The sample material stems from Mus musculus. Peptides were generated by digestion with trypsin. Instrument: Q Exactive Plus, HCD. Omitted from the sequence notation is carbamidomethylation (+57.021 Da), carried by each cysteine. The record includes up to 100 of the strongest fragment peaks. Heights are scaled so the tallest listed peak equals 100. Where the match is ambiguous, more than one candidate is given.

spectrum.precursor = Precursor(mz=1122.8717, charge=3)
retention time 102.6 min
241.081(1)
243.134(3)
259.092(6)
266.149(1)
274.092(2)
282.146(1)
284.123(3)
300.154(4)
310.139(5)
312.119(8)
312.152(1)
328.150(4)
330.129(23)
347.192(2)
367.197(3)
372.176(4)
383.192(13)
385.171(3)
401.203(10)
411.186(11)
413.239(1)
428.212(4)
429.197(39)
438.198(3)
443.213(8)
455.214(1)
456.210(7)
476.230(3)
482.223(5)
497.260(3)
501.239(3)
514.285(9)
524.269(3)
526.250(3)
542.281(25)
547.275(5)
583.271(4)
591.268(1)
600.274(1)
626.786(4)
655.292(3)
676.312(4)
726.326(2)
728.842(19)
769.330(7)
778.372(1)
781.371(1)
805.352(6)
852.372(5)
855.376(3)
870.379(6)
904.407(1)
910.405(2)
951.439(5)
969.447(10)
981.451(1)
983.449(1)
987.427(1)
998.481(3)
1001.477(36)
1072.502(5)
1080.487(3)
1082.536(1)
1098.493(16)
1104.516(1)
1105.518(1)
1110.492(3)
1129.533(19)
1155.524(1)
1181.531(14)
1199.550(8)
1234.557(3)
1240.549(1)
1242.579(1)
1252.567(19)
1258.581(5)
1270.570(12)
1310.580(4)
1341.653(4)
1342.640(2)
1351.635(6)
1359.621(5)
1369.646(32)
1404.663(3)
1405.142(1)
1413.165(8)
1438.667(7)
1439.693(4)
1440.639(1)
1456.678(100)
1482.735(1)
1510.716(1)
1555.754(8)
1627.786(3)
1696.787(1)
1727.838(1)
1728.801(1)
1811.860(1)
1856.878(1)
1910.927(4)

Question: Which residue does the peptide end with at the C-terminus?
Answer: K, lysine.

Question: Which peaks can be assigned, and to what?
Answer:
241.08	b2-H2O
259.09	b2
266.15	internal-PPA
282.15	internal-EAV-H2O
300.15	internal-EAV
310.14	internal-PTE-H2O
312.12	b3-H2O
328.15	internal-PTE
330.13	b3
347.19	y3
367.20	internal-PPAT
385.17	internal-PATD
401.20	a4
411.19	b4-H2O
413.24	internal-EAVI
429.20	b4
455.21	internal-PVEE
456.21	internal-PTEGA
476.23	y4
482.22	internal-PPATD
501.24	y9++
514.29	a5
524.27	b5-H2O
526.25	internal-PVEEA
542.28	b5
547.28	y5
583.27	internal-PPATDT
655.29	internal-PVEEAE
676.31	y6
728.84	y14++
778.37	y15++
805.35	y7
983.45	y9-H2O
1001.48	y9
1072.50	y10
1129.53	y11
1240.55	y12-H2O
1258.58	y12
1359.62	y13
1404.66	y28-NH3++
1413.17	y28++
1438.67	y14-H2O
1456.68	y14
1482.74	a15
1510.72	b15
1555.75	y15
1727.84	y17
1811.86	b18
1856.88	y18
1910.93	b19

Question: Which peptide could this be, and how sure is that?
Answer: EEAVIPPATDTGETVETAVPTEGAPVEEAEAEK
How sure: near certain, 99%

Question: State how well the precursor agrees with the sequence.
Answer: Theoretical m/z = 1122.8701, thus error = +1.4 ppm.

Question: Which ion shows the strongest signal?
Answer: mz=1456.678; ion=y14; description=the last 14 residues (PTEGAPVEEAEAEK), charge 1+